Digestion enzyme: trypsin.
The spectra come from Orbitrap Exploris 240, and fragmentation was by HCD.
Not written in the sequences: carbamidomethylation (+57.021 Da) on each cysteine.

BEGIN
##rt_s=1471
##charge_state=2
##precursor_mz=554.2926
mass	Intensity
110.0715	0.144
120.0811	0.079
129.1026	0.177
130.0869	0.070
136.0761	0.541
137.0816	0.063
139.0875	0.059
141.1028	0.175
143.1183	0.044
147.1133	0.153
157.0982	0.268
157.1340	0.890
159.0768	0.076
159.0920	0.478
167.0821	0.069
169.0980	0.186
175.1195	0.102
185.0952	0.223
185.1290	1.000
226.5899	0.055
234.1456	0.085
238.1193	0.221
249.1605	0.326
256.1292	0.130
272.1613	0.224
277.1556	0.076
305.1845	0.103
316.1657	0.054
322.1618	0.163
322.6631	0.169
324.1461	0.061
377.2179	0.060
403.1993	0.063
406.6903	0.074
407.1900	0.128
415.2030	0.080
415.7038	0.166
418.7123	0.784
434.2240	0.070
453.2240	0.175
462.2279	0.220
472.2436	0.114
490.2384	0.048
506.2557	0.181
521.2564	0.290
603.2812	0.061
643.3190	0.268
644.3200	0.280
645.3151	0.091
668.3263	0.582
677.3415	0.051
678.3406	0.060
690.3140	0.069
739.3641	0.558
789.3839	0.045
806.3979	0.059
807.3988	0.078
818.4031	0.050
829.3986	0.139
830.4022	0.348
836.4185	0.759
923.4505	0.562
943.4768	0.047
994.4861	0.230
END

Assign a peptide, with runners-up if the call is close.
LASPAFSEASK
Estimated probability: 99%

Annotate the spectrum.
147.1133 is y1, 234.1456 is y2, 305.1845 is y3, 434.2240 is y4, 521.2564 is y5, 668.3263 is y6, 739.3641 is y7, 836.4185 is y8, 418.7123 is y8²⁺, 923.4505 is y9, 462.2279 is y9²⁺, 994.4861 is y10, 185.1290 is b2, 272.1613 is b3, 129.1026 is y1-H2O, 130.0869 is y1-NH3, 818.4031 is y8-H2O, 453.2240 is y9-H2O²⁺, 157.1340 is a2, 141.1028 is internal PA-CO, 159.0768 is internal AS, 169.0980 is internal PA, 238.1193 is internal ASP-H2O, 256.1292 is internal ASP, 316.1657 is internal PAF, 403.1993 is internal SPAF, 603.2812 is internal PAFSEA, 120.0811 is imm(F)

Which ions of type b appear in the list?
b2 and b3.

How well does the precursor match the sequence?
Theory gives m/z 554.2877; the error is then +8.9 ppm.